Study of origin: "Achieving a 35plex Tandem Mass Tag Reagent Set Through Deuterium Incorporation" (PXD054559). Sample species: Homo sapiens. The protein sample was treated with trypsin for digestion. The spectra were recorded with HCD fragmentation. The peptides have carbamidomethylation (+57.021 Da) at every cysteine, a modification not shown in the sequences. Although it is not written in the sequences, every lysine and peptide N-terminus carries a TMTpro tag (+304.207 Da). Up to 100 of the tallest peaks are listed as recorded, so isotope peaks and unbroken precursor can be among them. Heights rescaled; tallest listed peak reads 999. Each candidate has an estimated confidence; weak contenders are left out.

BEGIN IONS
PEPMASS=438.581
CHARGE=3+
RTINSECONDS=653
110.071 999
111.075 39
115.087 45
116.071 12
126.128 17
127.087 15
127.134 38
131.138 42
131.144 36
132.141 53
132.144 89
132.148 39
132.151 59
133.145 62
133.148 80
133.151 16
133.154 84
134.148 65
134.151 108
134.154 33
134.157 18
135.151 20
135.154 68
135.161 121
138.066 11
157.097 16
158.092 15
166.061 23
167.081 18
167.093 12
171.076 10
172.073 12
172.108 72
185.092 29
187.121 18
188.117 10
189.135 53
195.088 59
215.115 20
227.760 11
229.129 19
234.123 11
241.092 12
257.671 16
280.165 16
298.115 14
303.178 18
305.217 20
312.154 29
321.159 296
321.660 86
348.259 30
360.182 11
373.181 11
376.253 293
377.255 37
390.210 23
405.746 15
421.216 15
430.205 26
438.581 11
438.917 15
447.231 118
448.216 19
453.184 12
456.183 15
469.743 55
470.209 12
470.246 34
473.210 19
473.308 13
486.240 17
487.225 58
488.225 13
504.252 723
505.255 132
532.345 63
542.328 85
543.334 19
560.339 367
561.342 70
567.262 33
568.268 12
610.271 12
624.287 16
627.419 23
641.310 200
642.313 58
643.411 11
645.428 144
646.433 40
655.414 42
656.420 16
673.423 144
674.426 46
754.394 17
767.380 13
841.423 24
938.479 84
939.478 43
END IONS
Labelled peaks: 189.14 is y1 +R[+14.0157], 303.18 is y3 +GG, 390.21 is y4 +S, 447.23 is y5 +G, 504.25 is y6 +G, 641.31 is y7 +H, 321.16 is y7++, 754.39 is y8 +I, 841.42 is y9 +S, 421.22 is y9++, 938.48 is y10 +P, 469.74 is y10++, 376.25 is b1 +A, 473.31 is b2 +P, 560.34 is b3 +S, 673.42 is b4 +I, 405.75 is b5++ +H, 172.11 is y1-NH3, 229.13 is y2-NH3, 373.18 is y4-NH3, 430.21 is y5-NH3, 215.12 is y5-H2O++, 486.24 is y6-H2O, 487.23 is y6-NH3, 624.29 is y7-NH3, 312.15 is y7-H2O++, 542.33 is b3-H2O, 655.41 is b4-H2O, 348.26 is a1, 532.35 is a3, 645.43 is a4, 438.58 is precursor+++, 157.10 is internal PS-CO, 167.08 is internal PS-H2O, 167.09 is internal HG-CO, 185.09 is internal PS, 195.09 is internal HG, 110.07 is H immonium, 305.22 is whole tag, 126.13 is reporter ion, 127.13 is reporter ion, 131.14 is reporter ion, 131.14 is reporter ion, 132.14 is reporter ion, 132.14 is reporter ion, 132.15 is reporter ion, 132.15 is reporter ion, 133.15 is reporter ion, 133.15 is reporter ion, 133.15 is reporter ion, 133.15 is reporter ion, 134.15 is reporter ion, 134.15 is reporter ion, 134.15 is reporter ion, 134.16 is reporter ion, 135.15 is reporter ion, 135.15 is reporter ion, 135.16 is reporter ion, 111.08 is H immonium M+1, 321.66 is y7++ M+1, 377.26 is b1 M+1, 438.92 is precursor+++ M+1, 470.25 is y10++ M+1, 488.23 is y6-NH3 M+1, 505.26 is y6 M+1, 543.33 is b3-H2O M+1, 561.34 is b3 M+1, 642.31 is y7 M+1, 646.43 is a4 M+1, 656.42 is b4-H2O M+1, 674.43 is b4 M+1, 939.48 is y10 M+1
Likeliest peptide: APSIHGGSGGR[+14.0157]
Posterior probability: 90%
Competing matches: nothing close
Calculated mass: 1312.7172 Da
Source protein: Keratin, type I cytoskeletal 19 (KRT19, P08727)
Position in protein: 33-43
Neutral mass: 1312.721 Da
Residues the ladder does not order: none